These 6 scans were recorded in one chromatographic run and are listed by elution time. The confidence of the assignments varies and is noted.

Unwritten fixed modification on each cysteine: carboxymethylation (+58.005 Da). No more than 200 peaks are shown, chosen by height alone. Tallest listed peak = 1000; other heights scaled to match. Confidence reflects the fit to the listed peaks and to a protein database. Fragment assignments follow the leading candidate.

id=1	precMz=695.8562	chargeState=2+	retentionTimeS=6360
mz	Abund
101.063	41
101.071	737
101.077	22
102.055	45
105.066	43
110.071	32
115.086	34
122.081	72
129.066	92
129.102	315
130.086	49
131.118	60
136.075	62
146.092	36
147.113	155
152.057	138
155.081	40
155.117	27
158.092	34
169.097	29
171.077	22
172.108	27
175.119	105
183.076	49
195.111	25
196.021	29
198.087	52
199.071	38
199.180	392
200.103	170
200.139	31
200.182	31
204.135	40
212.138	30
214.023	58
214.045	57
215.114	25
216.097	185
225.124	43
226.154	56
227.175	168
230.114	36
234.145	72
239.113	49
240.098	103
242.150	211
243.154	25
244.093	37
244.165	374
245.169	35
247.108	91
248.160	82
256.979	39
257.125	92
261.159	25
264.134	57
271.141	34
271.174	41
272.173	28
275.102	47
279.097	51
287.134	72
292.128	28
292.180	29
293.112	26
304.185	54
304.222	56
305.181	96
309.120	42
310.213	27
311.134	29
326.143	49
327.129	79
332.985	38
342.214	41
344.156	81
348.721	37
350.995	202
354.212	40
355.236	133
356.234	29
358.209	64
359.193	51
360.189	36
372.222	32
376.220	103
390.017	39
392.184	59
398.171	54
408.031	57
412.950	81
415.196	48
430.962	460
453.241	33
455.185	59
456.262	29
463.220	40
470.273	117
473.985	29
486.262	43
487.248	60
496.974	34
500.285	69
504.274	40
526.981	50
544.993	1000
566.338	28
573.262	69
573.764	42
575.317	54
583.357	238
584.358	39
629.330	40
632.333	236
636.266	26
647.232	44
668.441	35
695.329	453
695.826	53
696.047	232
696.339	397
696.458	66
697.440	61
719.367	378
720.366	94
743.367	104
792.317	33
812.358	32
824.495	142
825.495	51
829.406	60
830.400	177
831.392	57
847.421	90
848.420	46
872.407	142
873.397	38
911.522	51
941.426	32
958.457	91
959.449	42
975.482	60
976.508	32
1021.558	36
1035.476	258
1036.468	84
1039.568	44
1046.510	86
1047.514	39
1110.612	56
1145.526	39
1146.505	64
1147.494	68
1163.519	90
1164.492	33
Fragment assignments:
147.113: y1
244.165: y2
372.222: y3
500.285: y4
629.330: y5
743.367: y6
872.407: y7
1035.476: y8
1163.519: y9
227.175: b2
355.236: b3
129.102: y1-H2O
130.086: y1-NH3
226.154: y2-H2O
354.212: y3-H2O
1145.526: y9-H2O
1146.505: y9-NH3
573.262: y9-H2O++
873.397: b7-NH3
199.180: a2
101.071: immonium Q
102.055: immonium E
136.075: immonium Y
200.182: a2 13C
245.169: y2 13C
573.764: y9-H2O++ 13C
Possible identities:
1. ILQYENEQQPK via the M+1 peak, confident, 99%
Mods: none
Organism: Callithrix jacchus
Precursor neutral mass: 1389.698 Da (M+1 peak)

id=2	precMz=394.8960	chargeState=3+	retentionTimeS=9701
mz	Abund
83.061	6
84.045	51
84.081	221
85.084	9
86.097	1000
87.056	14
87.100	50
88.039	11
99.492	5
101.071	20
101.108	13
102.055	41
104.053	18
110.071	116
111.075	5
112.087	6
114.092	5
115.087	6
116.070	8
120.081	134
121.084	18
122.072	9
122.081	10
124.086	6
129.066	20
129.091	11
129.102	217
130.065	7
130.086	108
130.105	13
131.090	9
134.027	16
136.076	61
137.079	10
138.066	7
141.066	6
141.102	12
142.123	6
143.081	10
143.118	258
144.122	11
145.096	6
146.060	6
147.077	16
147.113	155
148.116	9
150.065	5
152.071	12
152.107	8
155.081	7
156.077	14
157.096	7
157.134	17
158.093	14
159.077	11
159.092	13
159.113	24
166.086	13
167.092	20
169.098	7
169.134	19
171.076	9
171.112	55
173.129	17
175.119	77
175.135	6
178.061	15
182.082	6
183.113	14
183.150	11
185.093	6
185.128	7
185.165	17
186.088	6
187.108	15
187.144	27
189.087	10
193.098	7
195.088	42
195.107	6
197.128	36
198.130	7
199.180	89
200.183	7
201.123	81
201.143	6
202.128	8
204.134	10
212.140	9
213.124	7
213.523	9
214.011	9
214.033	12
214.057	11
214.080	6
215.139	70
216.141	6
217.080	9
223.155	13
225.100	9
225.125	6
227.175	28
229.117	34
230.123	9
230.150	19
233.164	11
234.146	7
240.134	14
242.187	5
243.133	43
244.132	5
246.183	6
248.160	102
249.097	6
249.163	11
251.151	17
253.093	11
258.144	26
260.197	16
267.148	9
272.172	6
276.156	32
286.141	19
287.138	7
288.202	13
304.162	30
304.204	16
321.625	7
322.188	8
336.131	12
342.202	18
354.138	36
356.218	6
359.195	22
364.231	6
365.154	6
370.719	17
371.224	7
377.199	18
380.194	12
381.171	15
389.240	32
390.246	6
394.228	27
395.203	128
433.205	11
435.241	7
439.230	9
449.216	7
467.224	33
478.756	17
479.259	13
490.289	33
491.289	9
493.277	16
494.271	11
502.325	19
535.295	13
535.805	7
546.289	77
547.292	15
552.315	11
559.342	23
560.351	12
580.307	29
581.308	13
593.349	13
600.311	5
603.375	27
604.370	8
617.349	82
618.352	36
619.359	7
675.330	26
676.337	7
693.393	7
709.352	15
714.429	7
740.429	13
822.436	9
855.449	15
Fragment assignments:
147.113: y1
248.160: y2
377.199: y3
490.289: y4
603.375: y5
740.429: y6
370.719: y6++
855.449: y7
478.756: y8++
535.295: y9++
227.175: b2
580.307: b5
693.393: b6
129.102: y1-H2O
130.086: y1-NH3
230.150: y2-H2O
116.070: y2-NH3++
359.195: y3-H2O
199.180: a2
552.315: a5
187.144: internal LT-CO
189.087: internal TD-CO
197.128: internal LT-H2O
215.139: internal LT
217.080: internal TD
223.155: internal HI-CO
225.100: internal DH-CO
225.125: internal LE-H2O
243.133: internal LE
251.151: internal HI
253.093: internal DH
336.131: internal TDH-H2O
354.138: internal TDH
356.218: internal ILE
364.231: internal HIL
467.224: internal LTDH
479.259: internal DHIL
493.277: internal HILE
84.045: immonium E-H2O
84.081: immonium K-NH3
86.097: immonium L/I
88.039: immonium D
101.108: immonium K
102.055: immonium E
110.071: immonium H
85.084: immonium K-NH3 13C
87.100: immonium L/I 13C
111.075: immonium H 13C
130.105: y1-H2O 13C
131.090: y1-NH3 13C
148.116: y1 13C
198.130: internal LT-H2O 13C
200.183: a2 13C
216.141: internal LT 13C
249.163: y2 13C
371.224: y6++ 13C
491.289: y4 13C
581.308: b5 13C
Possible identities:
1. ILTDHILETK, confident, 99%
Mods: none
Precursor neutral mass: 1181.666 Da
Specificity: one end was not made by the enzyme

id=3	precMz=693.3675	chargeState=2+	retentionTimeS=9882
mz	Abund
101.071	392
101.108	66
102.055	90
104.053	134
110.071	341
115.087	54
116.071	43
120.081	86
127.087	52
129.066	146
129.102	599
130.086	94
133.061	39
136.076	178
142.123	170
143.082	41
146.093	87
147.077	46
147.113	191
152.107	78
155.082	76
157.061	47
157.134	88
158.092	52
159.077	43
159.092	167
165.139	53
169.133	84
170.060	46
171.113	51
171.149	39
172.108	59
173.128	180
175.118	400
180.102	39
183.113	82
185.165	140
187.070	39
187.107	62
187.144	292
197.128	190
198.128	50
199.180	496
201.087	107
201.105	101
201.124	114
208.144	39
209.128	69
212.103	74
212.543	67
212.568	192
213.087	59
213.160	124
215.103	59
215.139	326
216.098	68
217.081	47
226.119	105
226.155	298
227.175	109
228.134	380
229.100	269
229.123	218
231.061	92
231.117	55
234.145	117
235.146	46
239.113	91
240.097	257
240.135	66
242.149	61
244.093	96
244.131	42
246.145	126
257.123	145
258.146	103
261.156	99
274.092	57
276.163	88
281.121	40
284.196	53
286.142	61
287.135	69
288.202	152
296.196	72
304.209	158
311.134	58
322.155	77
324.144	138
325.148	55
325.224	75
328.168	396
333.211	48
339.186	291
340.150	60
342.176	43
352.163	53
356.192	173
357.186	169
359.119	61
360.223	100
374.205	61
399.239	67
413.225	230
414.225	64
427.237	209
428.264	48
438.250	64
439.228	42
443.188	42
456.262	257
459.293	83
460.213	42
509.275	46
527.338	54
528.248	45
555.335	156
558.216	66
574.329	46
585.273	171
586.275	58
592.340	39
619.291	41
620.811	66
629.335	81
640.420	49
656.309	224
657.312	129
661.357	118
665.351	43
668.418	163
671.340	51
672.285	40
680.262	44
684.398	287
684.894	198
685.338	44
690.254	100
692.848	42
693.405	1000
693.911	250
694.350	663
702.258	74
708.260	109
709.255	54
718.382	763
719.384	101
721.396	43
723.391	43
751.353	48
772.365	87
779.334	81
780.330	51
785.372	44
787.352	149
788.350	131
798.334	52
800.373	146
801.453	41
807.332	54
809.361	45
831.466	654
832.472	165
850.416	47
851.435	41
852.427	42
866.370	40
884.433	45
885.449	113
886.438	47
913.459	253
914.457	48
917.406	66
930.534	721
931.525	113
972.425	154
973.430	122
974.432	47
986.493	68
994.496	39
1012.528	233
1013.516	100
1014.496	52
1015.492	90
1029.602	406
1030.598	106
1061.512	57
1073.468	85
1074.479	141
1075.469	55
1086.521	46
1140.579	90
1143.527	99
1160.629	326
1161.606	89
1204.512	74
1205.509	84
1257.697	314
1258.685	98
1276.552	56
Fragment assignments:
246.145: y2
374.205: y3
226.155: b2
671.340: b6
800.373: b7
913.459: b8
1012.528: b9
1140.579: b10
228.134: y2-H2O
229.123: y2-NH3
356.192: y3-H2O
208.144: b2-H2O
209.128: b2-NH3
101.108: a1
101.071: immonium Q
102.055: immonium E
914.457: b8 13C
Possible identities:
1. KPSETQELVQQV, likely, 70%
2. other, unlikely, 30%
Precursor neutral mass: 1384.720 Da

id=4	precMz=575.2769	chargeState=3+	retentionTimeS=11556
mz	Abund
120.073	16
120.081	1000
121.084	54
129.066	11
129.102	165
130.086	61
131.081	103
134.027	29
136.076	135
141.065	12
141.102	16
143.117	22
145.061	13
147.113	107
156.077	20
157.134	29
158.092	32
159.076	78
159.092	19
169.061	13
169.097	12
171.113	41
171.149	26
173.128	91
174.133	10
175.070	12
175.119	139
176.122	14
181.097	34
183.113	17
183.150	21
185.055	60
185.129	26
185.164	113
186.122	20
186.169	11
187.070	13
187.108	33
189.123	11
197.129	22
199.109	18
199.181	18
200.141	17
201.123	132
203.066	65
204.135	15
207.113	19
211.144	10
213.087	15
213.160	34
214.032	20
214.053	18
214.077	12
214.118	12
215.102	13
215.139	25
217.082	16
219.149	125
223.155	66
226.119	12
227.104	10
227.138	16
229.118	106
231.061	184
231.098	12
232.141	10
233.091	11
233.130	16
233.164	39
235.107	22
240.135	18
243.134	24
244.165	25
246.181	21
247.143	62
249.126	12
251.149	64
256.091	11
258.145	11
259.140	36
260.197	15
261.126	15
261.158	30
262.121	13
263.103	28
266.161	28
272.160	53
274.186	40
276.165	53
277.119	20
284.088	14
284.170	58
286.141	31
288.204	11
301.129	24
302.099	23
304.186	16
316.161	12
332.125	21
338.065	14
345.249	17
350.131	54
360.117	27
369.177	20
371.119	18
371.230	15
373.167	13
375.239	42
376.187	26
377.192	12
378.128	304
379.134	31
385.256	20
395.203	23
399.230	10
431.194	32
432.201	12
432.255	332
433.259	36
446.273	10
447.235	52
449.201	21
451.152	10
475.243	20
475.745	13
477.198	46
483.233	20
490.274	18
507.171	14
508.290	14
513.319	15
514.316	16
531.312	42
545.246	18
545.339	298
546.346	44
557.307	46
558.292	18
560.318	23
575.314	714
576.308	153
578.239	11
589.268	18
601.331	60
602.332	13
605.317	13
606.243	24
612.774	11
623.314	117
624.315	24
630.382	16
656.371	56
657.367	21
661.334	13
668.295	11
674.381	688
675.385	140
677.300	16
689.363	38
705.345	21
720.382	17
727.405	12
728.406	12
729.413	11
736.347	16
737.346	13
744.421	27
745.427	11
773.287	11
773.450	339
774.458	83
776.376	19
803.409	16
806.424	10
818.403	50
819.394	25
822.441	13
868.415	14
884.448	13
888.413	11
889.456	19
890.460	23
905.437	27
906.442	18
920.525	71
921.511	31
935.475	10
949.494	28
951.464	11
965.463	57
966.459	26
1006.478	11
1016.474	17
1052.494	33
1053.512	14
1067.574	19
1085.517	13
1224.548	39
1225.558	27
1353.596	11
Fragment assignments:
147.113: y1
284.170: y2
447.235: y3
560.318: y4
689.363: y5
818.403: y6
965.463: y7
483.233: y7++
1052.494: y8
1224.548: y10
612.774: y10++
1353.596: y11
677.300: y11++
159.076: b2
272.160: b3
371.230: b4
129.102: y1-H2O
130.086: y1-NH3
266.161: y2-H2O
668.295: y11-H2O++
141.065: b2-H2O
888.413: b9-H2O
131.081: a2
244.165: a3
284.088: internal EGD-H2O
286.141: internal VEG
302.099: internal EGD
332.125: internal DSF-H2O
350.131: internal DSF
120.081: immonium F
136.076: immonium Y
121.084: immonium F 13C
966.459: y7 13C
1225.558: y10 13C
Possible identities:
1. SAIVEGDSFEEIYHK, confident, 99%
Mods: none
Precursor neutral mass: 1722.809 Da
Specificity: one end was not made by the enzyme

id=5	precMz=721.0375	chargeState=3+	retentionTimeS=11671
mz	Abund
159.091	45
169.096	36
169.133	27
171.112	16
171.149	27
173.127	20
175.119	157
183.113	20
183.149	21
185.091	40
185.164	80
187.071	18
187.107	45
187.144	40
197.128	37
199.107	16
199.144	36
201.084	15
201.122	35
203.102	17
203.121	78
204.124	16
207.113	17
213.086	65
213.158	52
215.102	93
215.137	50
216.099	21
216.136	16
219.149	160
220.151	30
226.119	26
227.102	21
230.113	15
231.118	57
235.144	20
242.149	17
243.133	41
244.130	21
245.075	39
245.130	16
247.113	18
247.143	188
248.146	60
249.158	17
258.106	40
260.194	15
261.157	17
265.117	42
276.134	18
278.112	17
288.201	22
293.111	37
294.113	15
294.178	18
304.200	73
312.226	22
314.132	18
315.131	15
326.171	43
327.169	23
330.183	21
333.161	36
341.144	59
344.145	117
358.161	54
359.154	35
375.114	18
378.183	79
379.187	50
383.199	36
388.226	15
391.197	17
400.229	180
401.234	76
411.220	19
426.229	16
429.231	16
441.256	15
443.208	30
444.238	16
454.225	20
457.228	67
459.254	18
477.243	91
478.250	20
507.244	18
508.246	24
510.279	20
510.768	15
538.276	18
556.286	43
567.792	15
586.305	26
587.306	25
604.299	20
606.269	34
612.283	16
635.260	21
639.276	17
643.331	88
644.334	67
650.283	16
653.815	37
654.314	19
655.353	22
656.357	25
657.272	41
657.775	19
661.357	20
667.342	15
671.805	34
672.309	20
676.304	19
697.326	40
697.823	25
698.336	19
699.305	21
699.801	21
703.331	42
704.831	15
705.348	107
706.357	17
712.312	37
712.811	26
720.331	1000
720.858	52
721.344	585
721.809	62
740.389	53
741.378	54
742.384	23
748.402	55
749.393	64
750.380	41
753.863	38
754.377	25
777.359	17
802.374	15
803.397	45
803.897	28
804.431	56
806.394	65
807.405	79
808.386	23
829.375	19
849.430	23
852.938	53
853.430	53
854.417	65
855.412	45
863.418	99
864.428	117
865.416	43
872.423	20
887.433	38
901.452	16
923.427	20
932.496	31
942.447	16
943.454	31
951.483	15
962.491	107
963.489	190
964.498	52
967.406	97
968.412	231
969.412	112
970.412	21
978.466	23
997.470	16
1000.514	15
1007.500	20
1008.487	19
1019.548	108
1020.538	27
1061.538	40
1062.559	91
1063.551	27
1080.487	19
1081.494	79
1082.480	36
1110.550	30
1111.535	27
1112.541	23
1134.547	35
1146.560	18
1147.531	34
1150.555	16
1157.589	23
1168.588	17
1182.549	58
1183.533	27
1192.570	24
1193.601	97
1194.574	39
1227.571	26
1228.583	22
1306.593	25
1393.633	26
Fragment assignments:
175.119: y1
388.226: y3
604.299: y5
705.348: y6
804.431: y7
932.496: y8
1019.548: y9
510.279: y9++
567.792: y10++
1306.593: y12
653.815: y12++
1393.633: y13
697.326: y13++
753.863: y14++
803.397: y15++
852.938: y16++
215.102: b2
344.145: b3
457.228: b4
556.286: b5
655.353: b6
887.433: b17++
586.305: y5-H2O
538.276: b5-H2O
187.107: a2
429.231: a4
654.314: y12++ 13C
697.823: y13++ 13C
706.357: y6 13C
803.897: y15++ 13C
Possible identities:
1. VDEIVVLSGDN[Deamidated]SKVTSEVNR, probable, 95%
Mods: deamidation on N11
Precursor neutral mass: 2160.091 Da

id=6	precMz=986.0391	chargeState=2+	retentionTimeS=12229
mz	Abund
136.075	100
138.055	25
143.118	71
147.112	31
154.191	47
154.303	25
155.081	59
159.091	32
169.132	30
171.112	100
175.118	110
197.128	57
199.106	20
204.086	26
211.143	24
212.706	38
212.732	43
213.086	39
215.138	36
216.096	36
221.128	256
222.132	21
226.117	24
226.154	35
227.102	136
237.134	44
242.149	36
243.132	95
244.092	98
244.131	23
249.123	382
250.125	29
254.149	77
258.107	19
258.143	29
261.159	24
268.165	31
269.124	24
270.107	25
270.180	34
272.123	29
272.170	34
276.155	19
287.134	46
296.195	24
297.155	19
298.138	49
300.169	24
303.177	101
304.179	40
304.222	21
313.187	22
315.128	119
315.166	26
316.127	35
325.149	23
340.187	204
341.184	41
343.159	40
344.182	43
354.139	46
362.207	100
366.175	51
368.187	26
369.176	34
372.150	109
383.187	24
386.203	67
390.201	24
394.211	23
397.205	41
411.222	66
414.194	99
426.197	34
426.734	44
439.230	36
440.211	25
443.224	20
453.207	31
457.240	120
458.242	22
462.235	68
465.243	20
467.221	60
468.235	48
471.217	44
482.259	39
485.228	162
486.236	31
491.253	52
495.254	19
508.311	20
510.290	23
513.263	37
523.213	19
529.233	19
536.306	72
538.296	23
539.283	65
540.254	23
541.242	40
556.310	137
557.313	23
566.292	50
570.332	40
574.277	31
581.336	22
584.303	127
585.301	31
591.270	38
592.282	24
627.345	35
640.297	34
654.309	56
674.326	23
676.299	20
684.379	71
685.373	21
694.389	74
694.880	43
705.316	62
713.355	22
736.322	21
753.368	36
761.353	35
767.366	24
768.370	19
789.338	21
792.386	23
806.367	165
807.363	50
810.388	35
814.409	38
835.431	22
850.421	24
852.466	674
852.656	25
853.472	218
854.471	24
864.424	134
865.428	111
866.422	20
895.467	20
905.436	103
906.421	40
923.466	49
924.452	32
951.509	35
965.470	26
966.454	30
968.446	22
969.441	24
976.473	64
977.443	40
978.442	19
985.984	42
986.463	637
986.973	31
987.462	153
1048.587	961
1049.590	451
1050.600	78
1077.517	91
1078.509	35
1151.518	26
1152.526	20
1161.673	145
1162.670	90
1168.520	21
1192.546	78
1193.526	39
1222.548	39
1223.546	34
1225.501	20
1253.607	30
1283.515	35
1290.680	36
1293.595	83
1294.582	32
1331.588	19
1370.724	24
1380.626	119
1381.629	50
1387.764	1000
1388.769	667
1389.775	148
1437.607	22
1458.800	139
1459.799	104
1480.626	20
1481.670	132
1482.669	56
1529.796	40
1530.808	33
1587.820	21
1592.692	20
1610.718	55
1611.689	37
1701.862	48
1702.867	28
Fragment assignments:
175.118: y1
303.177: y3
570.332: y6
627.345: y7
684.379: y8
852.466: y10
1048.587: y12
1161.673: y13
581.336: y13++
1387.764: y15
694.389: y15++
1458.800: y16
1701.862: y19
171.112: b2
270.180: b3
513.263: b6
584.303: b7
810.388: b9
923.466: b10
835.431: y10-NH3
1370.724: y15-NH3
685.373: y15-H2O++
368.187: b4-NH3
495.254: b6-H2O
566.292: b7-H2O
792.386: b9-H2O
143.118: a2
556.310: a7
155.081: internal GP
169.132: internal PV-CO
197.128: internal PV
199.106: internal PE-CO
211.143: internal LP
215.138: internal EL-CO
226.117: internal PAG
227.102: internal PE
243.132: internal EL
244.092: internal N[Deamidated]GA
268.165: internal VPA
272.123: internal VN[Deamidated]G
297.155: internal GAAP
298.138: internal APE
315.128: internal N[Deamidated]GAA
340.187: internal PEL
343.159: internal VN[Deamidated]GA
369.176: internal AAPE
411.222: internal APEL
536.306: internal PELPV
304.179: y3 13C
557.313: a7 13C
853.472: y10 13C
854.471: y10 13C2
1049.590: y12 13C
1050.600: y12 13C2
1162.670: y13 13C
1388.769: y15 13C
1389.775: y15 13C2
1459.799: y16 13C
1702.867: y19 13C
Possible identities:
1. GIVN[Deamidated]GAAPELPVPAGGPAVGAR, confident, 98%
Mods: deamidation on N4
Organism: Callithrix jacchus
Precursor neutral mass: 1970.064 Da

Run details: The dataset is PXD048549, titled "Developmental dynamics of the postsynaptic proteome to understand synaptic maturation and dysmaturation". Species listed for the study: Callithrix jacchus and Mus musculus. Sample details: health: normal; time: adult; extract: postsynaptic density fraction. Proteolysis: trypsin. Which instrument and fragmentation? Q Exactive HF-X and HCD.